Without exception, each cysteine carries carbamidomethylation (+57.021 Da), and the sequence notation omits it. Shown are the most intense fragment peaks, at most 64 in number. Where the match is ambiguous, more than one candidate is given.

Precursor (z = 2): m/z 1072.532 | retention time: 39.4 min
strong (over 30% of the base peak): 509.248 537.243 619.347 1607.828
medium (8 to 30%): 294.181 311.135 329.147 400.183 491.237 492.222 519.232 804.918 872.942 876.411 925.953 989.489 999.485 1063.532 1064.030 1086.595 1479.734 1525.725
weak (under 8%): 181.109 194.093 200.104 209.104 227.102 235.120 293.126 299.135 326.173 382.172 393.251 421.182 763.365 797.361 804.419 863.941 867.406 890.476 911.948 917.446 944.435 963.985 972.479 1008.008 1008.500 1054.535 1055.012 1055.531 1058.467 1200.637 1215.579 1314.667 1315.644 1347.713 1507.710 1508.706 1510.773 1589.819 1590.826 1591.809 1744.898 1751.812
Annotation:
* 294.18 = y2
* 393.25 = y3
* 619.35 = y5
* 890.48 = y7
* 1086.60 = y9
* 1200.64 = y10
* 1347.71 = y11
* 1510.77 = y12
* 1607.83 = y13
* 804.42 = y13^2
* 1744.90 = y14
* 872.94 = y14^2
* 972.48 = y16^2
* 1008.01 = y17^2
* 329.15 = b3
* 400.18 = b4
* 537.24 = b5
* 797.36 = b7
* 944.44 = b8
* 1058.47 = b9
* 1525.73 = b13
* 763.37 = b13^2
* 1751.81 = b15
* 876.41 = b15^2
* 925.95 = b16^2
* 999.49 = b17^2
* 1589.82 = y13-H2O
* 863.94 = y14-H2O^2
* 963.99 = y16-NH3^2
* 311.14 = b3-H2O
* 382.17 = b4-H2O
* 519.23 = b5-H2O
* 1507.71 = b13-H2O
* 1508.71 = b13-NH3
* 867.41 = b15-H2O^2
* 917.45 = b16-NH3^2
* 509.25 = a5
* 1063.53 = p-H2O^2
* 1064.03 = p-NH3^2
* 181.11 = int(AH-CO)
* 200.10 = int(AQ)
* 209.10 = int(AH)
* 227.10 = int(PE)
* 235.12 = int(HP)
* 326.17 = int(PEV)
* 804.92 = y13^2 isotope
* 1590.83 = y13-H2O isotope
Plausible peptides:
#1 EAQAHPYFNPVRDPEVFK 99%
PTMs: none | Formula: C99H142N26O28 | Monoisotopic mass: 2143.0487 Da | Intensity explained: 84% | Cleavages seen: 14 of 17 | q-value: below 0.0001 | Observed mass: 2143.049 Da | Order not fixed by the main ion series: P10-V11, R12-D13, P14-E15

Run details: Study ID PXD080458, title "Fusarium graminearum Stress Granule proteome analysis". Material from Fusarium graminearum was analysed. The sample: extract: stress granule-enriched fraction. Proteins were proteolysed with trypsin. The peptides were measured on Q Exactive.